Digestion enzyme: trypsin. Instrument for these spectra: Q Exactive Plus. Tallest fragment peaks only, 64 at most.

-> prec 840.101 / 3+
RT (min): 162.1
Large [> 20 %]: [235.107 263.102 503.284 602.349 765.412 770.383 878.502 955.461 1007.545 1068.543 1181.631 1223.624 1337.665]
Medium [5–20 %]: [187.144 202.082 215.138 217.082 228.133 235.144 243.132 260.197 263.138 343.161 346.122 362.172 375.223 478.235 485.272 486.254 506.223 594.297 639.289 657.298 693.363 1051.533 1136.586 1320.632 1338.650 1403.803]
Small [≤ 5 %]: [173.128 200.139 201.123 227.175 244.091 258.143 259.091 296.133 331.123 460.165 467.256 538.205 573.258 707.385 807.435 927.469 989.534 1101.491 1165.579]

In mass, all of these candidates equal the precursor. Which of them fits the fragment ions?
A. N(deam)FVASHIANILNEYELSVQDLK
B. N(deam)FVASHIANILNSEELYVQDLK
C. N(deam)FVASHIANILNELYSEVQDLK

B, i.e. N(deam)FVASHIANILNSEELYVQDLK. Matching the b and y ions to the spectrum gives 14 for A, 18 for B and 14 for C.

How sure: high, 98%
Matched peaks: 200.139 internal-NI-CO, 202.082 internal-NS, 215.138 internal-EL-CO, 217.082 internal-SE, 227.175 internal-IL, 228.133 internal-NI, 235.107 a2, 235.144 internal-YV-CO, 243.132 internal-EL, 244.091 internal-QD, 258.143 internal-VAS, 259.091 internal-EE, 260.197 y2, 263.102 b2, 263.138 internal-YV, 296.133 internal-ASH, 331.123 internal-NSE, 343.161 internal-VQD, 346.122 internal-SEE, 362.172 b3, 375.223 y3, 460.165 internal-NSEE, 478.235 b9^2, 485.272 y4-H2O, 486.254 y4-NH3, 503.284 y4, 506.223 internal-YVQD, 602.349 y5, 639.289 b6-H2O, 657.298 b6, 765.412 y6, 770.383 b7, 878.502 y7, 927.469 a9, 955.461 b9, 989.534 y8-H2O, 1007.545 y8, 1051.533 b10-NH3, 1068.543 b10, 1136.586 y9, 1181.631 b11, 1223.624 y10, 1320.632 y11-NH3, 1337.665 y11